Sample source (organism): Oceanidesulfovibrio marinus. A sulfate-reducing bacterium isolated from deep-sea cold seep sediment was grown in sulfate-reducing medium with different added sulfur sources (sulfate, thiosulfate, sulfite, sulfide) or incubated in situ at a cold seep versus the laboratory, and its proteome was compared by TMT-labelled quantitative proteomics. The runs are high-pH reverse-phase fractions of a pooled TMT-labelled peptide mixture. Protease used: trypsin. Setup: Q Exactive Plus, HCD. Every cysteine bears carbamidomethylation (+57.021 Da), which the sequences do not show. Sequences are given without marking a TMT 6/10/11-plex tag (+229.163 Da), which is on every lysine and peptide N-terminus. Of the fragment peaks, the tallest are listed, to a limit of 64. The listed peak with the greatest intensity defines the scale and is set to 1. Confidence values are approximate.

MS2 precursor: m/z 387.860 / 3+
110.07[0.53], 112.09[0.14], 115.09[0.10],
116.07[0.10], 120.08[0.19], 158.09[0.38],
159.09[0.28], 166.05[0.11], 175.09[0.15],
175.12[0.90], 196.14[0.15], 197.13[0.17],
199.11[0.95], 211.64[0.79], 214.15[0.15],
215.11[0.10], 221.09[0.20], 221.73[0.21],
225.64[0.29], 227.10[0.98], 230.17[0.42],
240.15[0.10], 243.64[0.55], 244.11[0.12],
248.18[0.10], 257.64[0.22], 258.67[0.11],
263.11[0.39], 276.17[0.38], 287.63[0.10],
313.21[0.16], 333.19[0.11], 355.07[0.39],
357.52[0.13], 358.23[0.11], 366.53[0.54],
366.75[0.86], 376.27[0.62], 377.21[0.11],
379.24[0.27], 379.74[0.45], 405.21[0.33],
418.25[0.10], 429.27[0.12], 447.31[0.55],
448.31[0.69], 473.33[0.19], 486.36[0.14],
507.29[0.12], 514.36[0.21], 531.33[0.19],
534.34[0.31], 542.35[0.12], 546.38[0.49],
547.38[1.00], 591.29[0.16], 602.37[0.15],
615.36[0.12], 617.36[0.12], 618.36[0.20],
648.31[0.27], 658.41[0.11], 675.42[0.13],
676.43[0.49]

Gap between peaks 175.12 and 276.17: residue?
The separation is 101.05, consistent with threonine (T) at residue mass 101.05.

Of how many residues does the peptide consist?
Number of residues: 7.

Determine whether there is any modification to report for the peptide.
Yes. The peptide carries the following: oxidation on M1.

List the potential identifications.
M[+15.9949]HGWETR (prob. 0.99)

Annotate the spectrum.
imm H: 110.07
imm R-NH3: 112.09
y1-NH3: 158.09
imm W: 159.09
y1: 175.12
intact tag: 230.17
b2++: 257.64
y2: 276.17
y4-NH3++: 287.63
precursor-CH4SO+++: 366.53
b1: 377.21
y3: 405.21
b3-CH4SO: 507.29
y4: 591.29
y5: 648.31

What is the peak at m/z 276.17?
The m/z 276.17 peak is y2, meaning the last 2 residues (TR), charge 1+.

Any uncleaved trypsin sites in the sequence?
Zero missed sites.

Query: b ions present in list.
b1 and b2.